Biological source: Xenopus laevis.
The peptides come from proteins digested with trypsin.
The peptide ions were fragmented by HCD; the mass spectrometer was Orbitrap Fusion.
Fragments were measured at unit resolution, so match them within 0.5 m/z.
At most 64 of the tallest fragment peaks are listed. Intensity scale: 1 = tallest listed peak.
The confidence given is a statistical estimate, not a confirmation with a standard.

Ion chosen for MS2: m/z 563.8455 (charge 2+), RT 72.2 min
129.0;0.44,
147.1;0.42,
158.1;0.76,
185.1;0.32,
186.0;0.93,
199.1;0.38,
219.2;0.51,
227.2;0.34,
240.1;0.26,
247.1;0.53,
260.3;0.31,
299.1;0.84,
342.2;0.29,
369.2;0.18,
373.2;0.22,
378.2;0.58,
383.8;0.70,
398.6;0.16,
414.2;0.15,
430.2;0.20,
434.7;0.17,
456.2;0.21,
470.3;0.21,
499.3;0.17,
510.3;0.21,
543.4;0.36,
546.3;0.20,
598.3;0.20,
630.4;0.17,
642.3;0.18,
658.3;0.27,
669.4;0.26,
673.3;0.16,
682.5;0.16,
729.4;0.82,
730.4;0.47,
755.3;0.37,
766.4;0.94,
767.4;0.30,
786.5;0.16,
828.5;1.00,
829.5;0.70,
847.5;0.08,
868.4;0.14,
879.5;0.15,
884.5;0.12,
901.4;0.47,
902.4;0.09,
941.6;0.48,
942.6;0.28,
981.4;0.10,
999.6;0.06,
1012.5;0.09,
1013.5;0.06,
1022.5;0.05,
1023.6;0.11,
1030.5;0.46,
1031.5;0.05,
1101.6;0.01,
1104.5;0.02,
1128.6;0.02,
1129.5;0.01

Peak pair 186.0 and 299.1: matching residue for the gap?
The difference is 113.1, which corresponds to leucine or isoleucine (L/I), residue mass 113.1.

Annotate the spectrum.
y1 +K (147.1), y2 +L (260.3), y3 +L (373.2), y4 +G (430.2), y5 +L (543.4), y6 +D (658.3), y7 +A (729.4), y8 +V (828.5), y9 +I (941.6), y10 +A (1012.5), b2 +NA (186.0), b3 +I (299.1), y1-H2O (129.0), a2 (158.1), a7 (669.4), y7 M+1 (730.4), y9 M+1 (942.6), y10 M+1 (1013.5)

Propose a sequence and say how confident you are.
NAIVADLGLLK, high

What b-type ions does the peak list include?
b2 and b3.